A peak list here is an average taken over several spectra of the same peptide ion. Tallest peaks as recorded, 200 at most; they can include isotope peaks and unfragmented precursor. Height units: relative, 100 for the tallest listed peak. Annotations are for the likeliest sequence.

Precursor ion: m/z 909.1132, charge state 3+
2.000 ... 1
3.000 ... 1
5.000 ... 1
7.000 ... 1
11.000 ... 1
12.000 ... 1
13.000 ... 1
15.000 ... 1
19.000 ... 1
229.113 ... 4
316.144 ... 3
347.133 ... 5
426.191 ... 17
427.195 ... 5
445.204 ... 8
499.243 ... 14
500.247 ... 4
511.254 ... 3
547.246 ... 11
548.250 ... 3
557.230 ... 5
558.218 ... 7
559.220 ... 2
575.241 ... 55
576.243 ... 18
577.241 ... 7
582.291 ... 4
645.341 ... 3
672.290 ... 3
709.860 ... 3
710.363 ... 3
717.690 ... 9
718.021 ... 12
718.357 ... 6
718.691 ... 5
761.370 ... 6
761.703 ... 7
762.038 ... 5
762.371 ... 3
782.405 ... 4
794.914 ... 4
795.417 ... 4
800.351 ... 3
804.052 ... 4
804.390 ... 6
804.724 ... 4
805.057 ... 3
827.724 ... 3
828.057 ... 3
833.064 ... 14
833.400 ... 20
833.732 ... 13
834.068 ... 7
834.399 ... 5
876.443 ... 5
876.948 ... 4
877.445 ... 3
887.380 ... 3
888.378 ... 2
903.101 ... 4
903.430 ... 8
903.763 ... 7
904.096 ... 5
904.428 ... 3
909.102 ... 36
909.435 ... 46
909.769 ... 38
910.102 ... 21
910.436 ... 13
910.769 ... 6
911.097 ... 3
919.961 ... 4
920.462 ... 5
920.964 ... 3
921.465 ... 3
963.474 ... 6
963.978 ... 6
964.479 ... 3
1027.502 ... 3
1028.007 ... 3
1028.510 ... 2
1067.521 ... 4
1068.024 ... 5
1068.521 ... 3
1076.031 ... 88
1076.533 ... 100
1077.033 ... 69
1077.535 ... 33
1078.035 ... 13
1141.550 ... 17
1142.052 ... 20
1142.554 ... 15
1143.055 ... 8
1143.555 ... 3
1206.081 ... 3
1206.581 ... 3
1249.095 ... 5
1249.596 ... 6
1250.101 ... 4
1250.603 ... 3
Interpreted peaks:
* 511.254 = y5
* 582.291 = y6 +A
* 782.405 = y8 +TV
* 645.341 = y13(2+)
* 709.860 = y14(2+) +E
* 794.914 = y16(2+) +GI
* 876.443 = y17(2+) +Y
* 919.961 = y18(2+) +S
* 963.474 = y19(2+) +S
* 1027.502 = y20(2+) +Q
* 1076.031 = y21(2+) +P
* 1141.550 = y22(2+) +M
* 804.052 = y23(3+) +Q
* 1249.095 = y24(2+) +S
* 833.064 = y24(3+)
* 229.113 = b2 +DI
* 316.144 = b3 +S
* 575.241 = b5 +QM
* 672.290 = b6 +P
* 800.351 = b7 +Q
* 887.380 = b8 +S
* 1067.521 = y21-17(2+)
* 426.191 = b4-18
* 557.230 = b5-18
* 558.218 = b5-17
* 547.246 = a5
* 903.101 = prec-18(3+)
* 903.430 = prec-17(3+)
* 909.102 = prec(3+)
* 347.133 = internal SQM
* 427.195 = b4-18 isotope
* 548.250 = a5 isotope
* 559.220 = b5-17 isotope
* 576.243 = b5 isotope
* 577.241 = b5 2nd isotope
* 710.363 = y14(2+) isotope
* 795.417 = y16(2+) isotope
* 804.390 = y23(3+) isotope
* 804.724 = y23(3+) 2nd isotope
* 805.057 = y23(3+) 3rd isotope
* 833.400 = y24(3+) isotope
* 833.732 = y24(3+) 2nd isotope
* 834.068 = y24(3+) 3rd isotope
* 876.948 = y17(2+) isotope
* 877.445 = y17(2+) 2nd isotope
* 888.378 = b8 isotope
* 903.763 = prec-17(3+) isotope
* 904.096 = prec-17(3+) 2nd isotope
* 904.428 = prec-17(3+) 3rd isotope
* 909.435 = prec(3+) isotope
* 909.769 = prec(3+) 2nd isotope
* 910.102 = prec(3+) 3rd isotope
* 920.462 = y18(2+) isotope
* 920.964 = y18(2+) 2nd isotope
* 921.465 = y18(2+) 3rd isotope
* 963.978 = y19(2+) isotope
* 964.479 = y19(2+) 2nd isotope
* 1028.007 = y20(2+) isotope
* 1028.510 = y20(2+) 2nd isotope
* 1068.024 = y21-17(2+) isotope
* 1068.521 = y21-17(2+) 2nd isotope
* 1076.533 = y21(2+) isotope
* 1077.033 = y21(2+) 2nd isotope
* 1077.535 = y21(2+) 3rd isotope
* 1142.052 = y22(2+) isotope
* 1142.554 = y22(2+) 2nd isotope
* 1143.055 = y22(2+) 3rd isotope
* 1249.596 = y24(2+) isotope
* 1250.101 = y24(2+) 2nd isotope
* 1250.603 = y24(2+) 3rd isotope
Hits:
1) DISQMPQSSYGIEGLSHITVAGALNH: 99%
Mods: none; Theoretical neutral mass: 2724.3177 Da; Bonds covered: 14 of 25; From protein: Auxin-binding protein 1 (ABP1, P13689); Location: 49-74; Species: Zea mays

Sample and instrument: The sample is from Zea mays. The data were collected using CID fragmentation.